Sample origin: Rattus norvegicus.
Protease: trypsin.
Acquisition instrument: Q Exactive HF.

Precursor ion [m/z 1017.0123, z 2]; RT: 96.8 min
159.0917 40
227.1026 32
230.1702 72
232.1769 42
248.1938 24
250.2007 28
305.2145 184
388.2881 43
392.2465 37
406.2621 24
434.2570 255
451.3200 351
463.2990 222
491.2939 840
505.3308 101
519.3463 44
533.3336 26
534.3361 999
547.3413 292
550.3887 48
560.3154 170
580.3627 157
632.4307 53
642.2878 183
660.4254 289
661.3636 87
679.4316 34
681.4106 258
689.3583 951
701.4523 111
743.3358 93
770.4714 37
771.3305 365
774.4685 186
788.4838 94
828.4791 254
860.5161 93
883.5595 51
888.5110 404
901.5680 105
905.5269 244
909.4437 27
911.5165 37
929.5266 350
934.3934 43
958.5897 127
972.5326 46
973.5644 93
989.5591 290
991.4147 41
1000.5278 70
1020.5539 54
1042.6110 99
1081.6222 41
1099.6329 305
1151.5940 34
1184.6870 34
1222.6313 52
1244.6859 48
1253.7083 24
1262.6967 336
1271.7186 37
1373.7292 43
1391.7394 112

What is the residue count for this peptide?
It contains 11 residues.

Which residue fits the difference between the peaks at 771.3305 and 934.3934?
A gap of 163.0629 fits tyrosine (Y), residue mass 163.0633.

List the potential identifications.
[TMTpro]-WC[Trioxidation]EYGLTFTEK[TMTpro] [strong, 90%]

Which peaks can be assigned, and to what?
451.3200,y1
580.3627,y2
681.4106,y3
828.4791,y4
929.5266,y5
1042.6110,y6
1099.6329,y7
1262.6967,y8
1391.7394,y9
491.2939,b1
642.2878,b2
771.3305,b3
934.3934,b4
991.4147,b5
911.5165,y5-H2O
1081.6222,y7-H2O
1244.6859,y8-H2O
1373.7292,y9-H2O
463.2990,a1
743.3358,a3
159.0917,W immonium
305.2145,tag ion

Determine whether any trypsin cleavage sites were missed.
The peptide contains none.

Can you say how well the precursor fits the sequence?
The calculated value is m/z 1017.0127, and the resulting error is -0.4 ppm.

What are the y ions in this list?
y1, y2, y3, y4, y5, y6, y7, y8 and y9.